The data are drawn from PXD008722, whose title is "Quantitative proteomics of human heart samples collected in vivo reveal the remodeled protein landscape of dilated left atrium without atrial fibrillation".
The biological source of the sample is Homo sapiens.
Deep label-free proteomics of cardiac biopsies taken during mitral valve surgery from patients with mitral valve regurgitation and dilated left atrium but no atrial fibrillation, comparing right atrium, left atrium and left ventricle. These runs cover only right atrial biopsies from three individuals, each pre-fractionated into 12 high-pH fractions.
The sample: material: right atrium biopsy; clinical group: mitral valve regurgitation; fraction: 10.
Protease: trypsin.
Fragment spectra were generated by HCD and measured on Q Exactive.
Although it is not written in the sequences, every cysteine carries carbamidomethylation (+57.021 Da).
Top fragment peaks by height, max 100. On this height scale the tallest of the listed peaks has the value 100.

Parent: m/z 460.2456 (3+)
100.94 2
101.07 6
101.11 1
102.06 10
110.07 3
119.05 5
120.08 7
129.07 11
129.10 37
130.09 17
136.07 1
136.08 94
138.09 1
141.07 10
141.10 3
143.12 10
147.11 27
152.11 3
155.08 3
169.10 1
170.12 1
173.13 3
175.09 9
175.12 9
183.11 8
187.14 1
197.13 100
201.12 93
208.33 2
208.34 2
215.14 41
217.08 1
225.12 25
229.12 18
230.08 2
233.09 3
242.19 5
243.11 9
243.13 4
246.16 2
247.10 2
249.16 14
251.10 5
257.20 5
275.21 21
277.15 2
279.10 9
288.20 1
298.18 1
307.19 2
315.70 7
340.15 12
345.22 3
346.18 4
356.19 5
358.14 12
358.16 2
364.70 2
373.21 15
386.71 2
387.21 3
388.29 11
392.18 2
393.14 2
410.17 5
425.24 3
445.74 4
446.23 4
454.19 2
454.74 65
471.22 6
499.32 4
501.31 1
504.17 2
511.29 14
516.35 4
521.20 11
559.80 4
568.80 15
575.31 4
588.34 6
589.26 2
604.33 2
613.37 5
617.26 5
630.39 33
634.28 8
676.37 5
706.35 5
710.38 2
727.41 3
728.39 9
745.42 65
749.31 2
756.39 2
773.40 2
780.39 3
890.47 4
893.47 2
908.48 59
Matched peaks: 147.11 = y1, 275.21 = y2, 388.29 = y3, 516.35 = y4, 630.39 = y5, 315.70 = y5²⁺, 745.42 = y6, 373.21 = y6²⁺, 908.48 = y7, 454.74 = y7²⁺, 511.29 = y8²⁺, 568.80 = y9²⁺, 243.13 = b2, 358.16 = b3, 129.10 = y1-H2O, 130.09 = y1-NH3, 257.20 = y2-H2O, 499.32 = y4-NH3, 613.37 = y5-NH3, 307.19 = y5-NH3²⁺, 727.41 = y6-H2O, 728.39 = y6-NH3, 364.70 = y6-NH3²⁺, 890.47 = y7-H2O, 445.74 = y7-H2O²⁺, 446.23 = y7-NH3²⁺, 559.80 = y9-H2O²⁺, 225.12 = b2-H2O, 340.15 = b3-H2O, 102.06 = a1, 215.14 = a2, 201.12 = int. LD-CO, 229.12 = int. LD, 230.08 = int. DN, 242.19 = int. IK, 243.11 = int. NQ, 249.16 = int. LY-CO, 251.10 = int. YD-CO, 277.15 = int. LY, 279.10 = int. YD, 356.19 = int. NQI, 358.14 = int. DNQ, 392.18 = int. DLY, 393.14 = int. YDN, 471.22 = int. DNQI, 521.20 = int. YDNQ, 101.07 = imm. Q, 101.11 = imm. K, 136.08 = imm. Y
Ranking:
* ELDLYDNQIKK: 0.99
PTMs: none | Error: +0.7 ppm | Backbone bonds with an ion: 9 of 10 | Protein match: Protein phosphatase 1 regulatory subunit 7 (PPP1R7, Q15435) | Organism: Homo sapiens | Stretches of unproven order: E1-L2